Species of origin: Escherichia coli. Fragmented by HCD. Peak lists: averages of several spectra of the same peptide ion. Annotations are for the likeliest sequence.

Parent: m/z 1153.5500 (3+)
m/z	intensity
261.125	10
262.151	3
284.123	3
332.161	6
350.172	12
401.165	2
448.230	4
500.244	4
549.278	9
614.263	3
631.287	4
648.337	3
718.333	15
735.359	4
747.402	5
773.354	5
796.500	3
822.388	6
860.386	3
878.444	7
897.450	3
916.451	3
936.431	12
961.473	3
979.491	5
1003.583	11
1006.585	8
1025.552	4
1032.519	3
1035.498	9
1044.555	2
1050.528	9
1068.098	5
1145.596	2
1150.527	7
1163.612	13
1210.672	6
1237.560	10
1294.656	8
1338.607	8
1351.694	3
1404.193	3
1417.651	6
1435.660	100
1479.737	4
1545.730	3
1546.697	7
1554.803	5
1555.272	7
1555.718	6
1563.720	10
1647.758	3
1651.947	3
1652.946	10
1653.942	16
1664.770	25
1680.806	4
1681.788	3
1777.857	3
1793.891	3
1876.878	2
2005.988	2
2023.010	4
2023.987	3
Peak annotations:
y2	262.151
y3	448.230
y4	549.278
y5	735.359
y6	822.388
y7	936.431
y8	1035.498
y9	1150.527
y10	1237.560
y11	1338.607
y12	1435.660
y12++	718.333
y13	1563.720
y14	1664.770
y15	1777.857
b6	747.402
b7	878.444
b8	979.491
b9	1050.528
b10	1163.612
b11	1294.656
b14	1479.737
b16	1681.788
b19	2023.987
y12-H2O	1417.651
y13-NH3	1546.697
y13-H2O++	773.354
b8-H2O	961.473
b9-H2O	1032.519
b10-H2O	1145.596
b19-H2O	2005.988
PTSD internal	401.165
Proposed sequence: VKQDYLMTAIMGGASN(+0.98)ITQPTSDVNSWTWSR (0.99)
Modified residues: deamidation on N16; Molecular formula: C150H232N40O50S2; Monoisotopic mass: 3457.6282 Da; Share of listed intensity explained: 66%; Bonds covered: 21 of 30; Species: Escherichia coli; Stretches of unproven order: V1-L6, G12-A14, S15-N16, S30-R31